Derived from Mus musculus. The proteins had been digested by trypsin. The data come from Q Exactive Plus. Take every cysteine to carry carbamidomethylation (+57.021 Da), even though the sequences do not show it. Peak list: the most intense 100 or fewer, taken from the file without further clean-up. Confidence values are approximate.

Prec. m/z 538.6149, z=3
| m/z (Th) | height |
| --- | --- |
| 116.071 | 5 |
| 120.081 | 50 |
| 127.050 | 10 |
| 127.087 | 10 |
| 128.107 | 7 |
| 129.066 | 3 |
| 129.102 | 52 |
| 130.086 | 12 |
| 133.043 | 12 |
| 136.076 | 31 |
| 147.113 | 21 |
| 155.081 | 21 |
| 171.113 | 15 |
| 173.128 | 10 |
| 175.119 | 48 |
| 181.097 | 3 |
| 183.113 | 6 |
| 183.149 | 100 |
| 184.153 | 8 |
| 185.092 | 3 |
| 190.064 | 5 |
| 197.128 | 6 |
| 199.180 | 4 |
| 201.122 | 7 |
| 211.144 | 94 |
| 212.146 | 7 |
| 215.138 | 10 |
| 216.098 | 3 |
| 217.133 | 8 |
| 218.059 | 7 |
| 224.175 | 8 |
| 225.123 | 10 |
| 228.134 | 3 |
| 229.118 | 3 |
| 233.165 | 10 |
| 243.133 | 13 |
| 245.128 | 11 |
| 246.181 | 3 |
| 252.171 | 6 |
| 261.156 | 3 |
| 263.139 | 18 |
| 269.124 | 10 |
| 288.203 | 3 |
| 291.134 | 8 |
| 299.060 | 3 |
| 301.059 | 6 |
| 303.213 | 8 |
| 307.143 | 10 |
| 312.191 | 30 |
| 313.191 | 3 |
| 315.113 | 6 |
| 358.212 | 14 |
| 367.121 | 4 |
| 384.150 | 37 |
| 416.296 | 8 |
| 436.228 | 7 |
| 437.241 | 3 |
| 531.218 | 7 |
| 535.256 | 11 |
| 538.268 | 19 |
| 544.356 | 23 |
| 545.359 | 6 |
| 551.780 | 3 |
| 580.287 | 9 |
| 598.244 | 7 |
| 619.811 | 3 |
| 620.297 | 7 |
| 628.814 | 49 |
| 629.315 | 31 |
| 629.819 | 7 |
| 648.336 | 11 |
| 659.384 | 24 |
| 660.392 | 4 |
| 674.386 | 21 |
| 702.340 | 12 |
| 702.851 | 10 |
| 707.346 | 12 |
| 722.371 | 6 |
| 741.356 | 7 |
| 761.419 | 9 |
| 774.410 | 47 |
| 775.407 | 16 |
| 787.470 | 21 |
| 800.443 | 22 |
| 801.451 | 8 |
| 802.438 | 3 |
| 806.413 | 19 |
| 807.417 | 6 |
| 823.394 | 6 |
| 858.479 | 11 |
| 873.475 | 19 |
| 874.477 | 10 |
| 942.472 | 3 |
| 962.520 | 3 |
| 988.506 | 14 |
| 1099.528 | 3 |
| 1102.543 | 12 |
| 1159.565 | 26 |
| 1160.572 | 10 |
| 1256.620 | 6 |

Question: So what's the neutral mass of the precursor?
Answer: The calculation (m/z − 1.00728) × 3 returns 1612.823 Da.

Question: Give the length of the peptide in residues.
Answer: It contains 14 residues.

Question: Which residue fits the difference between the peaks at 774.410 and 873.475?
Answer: Taking the difference yields 99.065, in agreement with valine (V), residue mass 99.068.

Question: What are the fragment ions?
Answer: y1 +R at 175.12 | y2 +K at 303.21 | y3 +L at 416.30 | y4 +Q at 544.36 | y5 +D at 659.38 | y6 +D at 774.41 | y7 +V at 873.48 | y7++ at 437.24 | y8 +D at 988.51 | y9 +N at 1102.54 | y9++ at 551.78 | y10 +G at 1159.57 | y10++ at 580.29 | y11 +P at 1256.62 | y11++ at 628.81 | b2 +PL at 211.14 | b3 +F at 358.21 | b7 at 741.36 | y11-H2O++ at 619.81 | y11-NH3++ at 620.30 | b8-NH3 at 823.39 | a2 at 183.15 | prec++ at 807.42 | int(PG-CO) at 127.09 | int(PG) at 155.08 | int(FP-CO) at 217.13 | int(FP) at 245.13 | int(PGN) at 269.12 | int(PGND) at 384.15 | int(PGNDVD) at 598.24 | F immonium at 120.08 | a2 isotope at 184.15 | b2 isotope at 212.15 | y4 isotope at 545.36 | y11++ isotope at 629.32 | y11++ 2nd isotope at 629.82 | y5 isotope at 660.39 | y6 isotope at 775.41 | y7 isotope at 874.48 | y10 isotope at 1160.57

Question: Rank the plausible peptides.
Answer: PLFPGNDVDDQLKR, 99%